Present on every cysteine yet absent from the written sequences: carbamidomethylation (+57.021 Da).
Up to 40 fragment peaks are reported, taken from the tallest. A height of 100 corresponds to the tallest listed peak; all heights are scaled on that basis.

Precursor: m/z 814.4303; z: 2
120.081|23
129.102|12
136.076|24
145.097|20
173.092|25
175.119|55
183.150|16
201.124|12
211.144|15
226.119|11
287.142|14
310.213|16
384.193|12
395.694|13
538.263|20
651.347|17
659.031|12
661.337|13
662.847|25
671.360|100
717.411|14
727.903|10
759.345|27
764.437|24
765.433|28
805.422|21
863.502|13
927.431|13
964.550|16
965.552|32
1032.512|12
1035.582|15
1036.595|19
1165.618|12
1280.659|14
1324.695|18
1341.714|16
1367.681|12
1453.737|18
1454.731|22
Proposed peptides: {"[Acetyl]-MIPIVIEESGRGER": 0.99}
Monoisotopic mass: 1626.8399 Da
Intensity explained: 49%
Bond coverage: 8 of 13
Order taken from the database: I4-V5, I6-E7, S9-G12
Interpreted peaks: 671.360 [y12++] | 175.119 [y1] | 662.847 [b12++] | 1454.731 [b13 13C] | 805.422 [precursor-H2O++] | 1453.737 [b13] | 1324.695 [b12] | 1341.714 [y12] | 183.150 [int(IP-CO)] | 310.213 [int(PIV)] | 211.144 [int(IP)] | 287.142 [b2] | 661.337 [y6] | 395.694 [y7++] | 1032.512 [y9] | 384.193 [b3] | 727.903 [y13++]
Looks chimeric with: TASSDEATVLLSEFR [z=2] - 173.092 [b2] | 538.263 [y4] | 651.347 [y5] | 863.502 [y7] | 964.550 [y8] | 1035.582 [y9]

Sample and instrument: Recorded for this sample: organism: Synechococcus; treatment: cyanophage infection. Cleaved with trypsin. Instrument = Q Exactive; fragmentation = HCD.